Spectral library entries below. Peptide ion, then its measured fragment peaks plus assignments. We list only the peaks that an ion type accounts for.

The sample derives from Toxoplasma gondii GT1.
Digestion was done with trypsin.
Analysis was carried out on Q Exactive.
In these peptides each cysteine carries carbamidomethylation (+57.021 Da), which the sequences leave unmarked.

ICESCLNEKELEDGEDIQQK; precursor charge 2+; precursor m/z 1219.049
    257.125 86 internal QQ
    257.161 191 y2-H2O
    258.145 376 y2-NH3
    274.122 255 b2
    275.171 308 y2
    290.080 136 internal CE
    359.102 105 internal CES-H2O
    377.110 148 internal CES
    385.219 411 y3-H2O
    386.203 497 y3-NH3
    403.165 178 b3
    403.230 313 y3
    490.196 118 b4
    516.314 684 y4
    631.341 370 y5
    650.229 174 b5
    763.309 141 b6
    817.405 1000 y7
    877.353 96 b7
    932.433 477 y8
    961.390 159 b16++
    974.453 107 y16++
    1006.395 247 b8
    1017.963 257 y17++
    1043.465 113 y9-H2O
    1061.472 294 y9
    1082.483 214 y18++
    1134.490 103 b9
    1162.497 146 y19++
    1174.559 422 y10
    1210.057 168 prec-H2O++
    1210.539 499 prec-NH3++
    1263.538 344 b10
    1285.596 118 y11-H2O
    1286.580 97 y11-NH3
    1303.607 407 y11
    1376.620 221 b11
    1431.691 376 y12
    1505.664 247 b12
    1560.730 175 y13
    1620.694 506 b13
    1657.747 156 y14-NH3
    1674.793 323 y14
    1787.861 133 y15
    1806.754 102 b15
    1921.789 322 b16
    2162.898 119 b18
    2163.973 138 y18
ID confidence: firm

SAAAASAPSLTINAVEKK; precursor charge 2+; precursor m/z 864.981
    129.102 84 y1-H2O
    147.112 38 y1
    159.077 83 b2
    169.096 27 internal AP
    185.091 40 internal PS
    212.102 54 b3-H2O
    214.118 38 internal AAA
    230.113 184 b3
    256.129 50 internal SAP
    273.154 29 a4
    283.140 141 b4-H2O
    301.151 185 b4
    327.165 57 internal ASAP
    344.190 29 a5
    354.177 109 b5-H2O
    372.187 111 b5
    414.195 36 internal NAVE
    441.210 338 b6-H2O
    459.218 53 b6
    503.316 28 y4
    512.246 99 b7-H2O
    530.251 40 b7
    600.353 89 y11++
    635.868 28 y12++
    688.399 62 y6
    714.907 28 y14++
    801.472 38 y7
    902.540 67 y8
    1015.608 29 y9
    1102.630 44 y10
    1182.657 46 y11-NH3
    1199.699 1000 y11
    1270.734 176 y12
    1357.774 235 y13
    1428.812 109 y14
ID confidence: firm